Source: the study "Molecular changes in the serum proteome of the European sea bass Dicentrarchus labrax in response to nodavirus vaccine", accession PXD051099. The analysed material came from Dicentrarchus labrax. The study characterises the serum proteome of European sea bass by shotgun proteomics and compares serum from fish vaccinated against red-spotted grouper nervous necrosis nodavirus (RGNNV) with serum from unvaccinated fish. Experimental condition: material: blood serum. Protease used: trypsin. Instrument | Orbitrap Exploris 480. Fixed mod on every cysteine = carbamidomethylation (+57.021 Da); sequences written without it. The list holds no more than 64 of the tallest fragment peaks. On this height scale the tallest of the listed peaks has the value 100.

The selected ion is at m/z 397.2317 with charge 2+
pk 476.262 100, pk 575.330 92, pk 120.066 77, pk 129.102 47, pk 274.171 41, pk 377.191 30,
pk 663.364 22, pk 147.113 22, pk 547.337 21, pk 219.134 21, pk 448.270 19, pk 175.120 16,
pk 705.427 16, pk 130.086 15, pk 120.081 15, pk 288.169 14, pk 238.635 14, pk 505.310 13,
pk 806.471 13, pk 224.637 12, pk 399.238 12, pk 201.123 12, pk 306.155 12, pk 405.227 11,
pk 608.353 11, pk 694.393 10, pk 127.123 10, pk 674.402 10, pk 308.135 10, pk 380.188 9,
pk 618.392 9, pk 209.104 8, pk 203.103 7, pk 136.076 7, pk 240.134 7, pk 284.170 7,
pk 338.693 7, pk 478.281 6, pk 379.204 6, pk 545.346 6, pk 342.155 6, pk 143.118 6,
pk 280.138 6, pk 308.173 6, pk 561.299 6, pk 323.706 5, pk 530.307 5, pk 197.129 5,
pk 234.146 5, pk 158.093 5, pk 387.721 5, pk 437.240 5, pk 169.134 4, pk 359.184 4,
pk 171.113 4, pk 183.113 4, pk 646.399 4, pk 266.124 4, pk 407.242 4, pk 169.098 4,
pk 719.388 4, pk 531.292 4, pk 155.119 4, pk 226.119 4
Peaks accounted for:
y(1)	120.066
int AV-CO	143.118
int PA	169.098
a(2)	169.134
int AV	171.113
b(2)	197.129
y(2)-H2O	201.123
int AH	209.104
y(2)	219.134
b(5)^2	238.635
int AHA	280.138
b(6)^2	288.169
int PAH	306.155
int HAV	308.173
y(7)-H2O^2	338.693
b(4)	405.227
int HAVV	407.242
a(5)	448.270
b(5)	476.262
a(6)	547.337
b(6)	575.330
b(7)	674.402
y(7)	694.393
Matches:
#1 VPAHAVVT (0.98)
Modified residues: none | Monoisotopic mass: 792.4494 Da | Error: -0.7 ppm | Cleavages seen: 6 of 7 | Neutral mass: 792.449 Da | Peptide ends: one end was not made by the enzyme | Order not fixed by the main ion series: A3-H4